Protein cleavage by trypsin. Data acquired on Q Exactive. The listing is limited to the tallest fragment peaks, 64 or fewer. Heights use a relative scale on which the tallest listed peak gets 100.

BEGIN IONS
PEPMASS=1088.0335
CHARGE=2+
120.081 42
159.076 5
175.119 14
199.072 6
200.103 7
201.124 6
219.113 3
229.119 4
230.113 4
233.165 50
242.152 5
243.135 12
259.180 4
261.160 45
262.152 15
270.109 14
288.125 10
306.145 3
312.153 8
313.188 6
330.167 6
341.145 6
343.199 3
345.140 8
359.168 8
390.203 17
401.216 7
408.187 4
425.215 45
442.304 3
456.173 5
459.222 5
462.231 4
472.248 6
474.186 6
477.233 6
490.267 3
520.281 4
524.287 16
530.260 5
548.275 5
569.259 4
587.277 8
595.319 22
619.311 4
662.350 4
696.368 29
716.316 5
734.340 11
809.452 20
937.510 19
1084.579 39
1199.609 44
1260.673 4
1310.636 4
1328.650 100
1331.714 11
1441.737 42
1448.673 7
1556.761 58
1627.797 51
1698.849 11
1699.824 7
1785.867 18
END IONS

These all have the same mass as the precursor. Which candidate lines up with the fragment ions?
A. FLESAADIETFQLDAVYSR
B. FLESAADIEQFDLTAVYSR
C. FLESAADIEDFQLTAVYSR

C, i.e. FLESAADIEDFQLTAVYSR.

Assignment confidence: near certain, 99%
Interpreted peaks: 175.119 is y1, 262.152 is y2, 425.215 is y3, 524.287 is y4, 595.319 is y5, 696.368 is y6, 809.452 is y7, 937.510 is y8, 1084.579 is y9, 1199.609 is y10, 1328.650 is y11, 1441.737 is y12, 1556.761 is y13, 1627.797 is y14, 1698.849 is y15, 1785.867 is y16, 261.160 is b2, 390.203 is b3, 477.233 is b4, 548.275 is b5, 619.311 is b6, 734.340 is b7, 408.187 is y3-NH3, 1310.636 is y11-H2O, 459.222 is b4-H2O, 530.260 is b5-H2O, 233.165 is a2, 520.281 is a5, 159.076 is internal-SA, 201.124 is internal-DI-CO, 229.119 is internal-DI, 230.113 is internal-SAA, 242.152 is internal-QL, 243.135 is internal-LE, 330.167 is internal-LES, 343.199 is internal-QLT, 345.140 is internal-SAAD, 490.267 is internal-FQLT, 120.081 is F immonium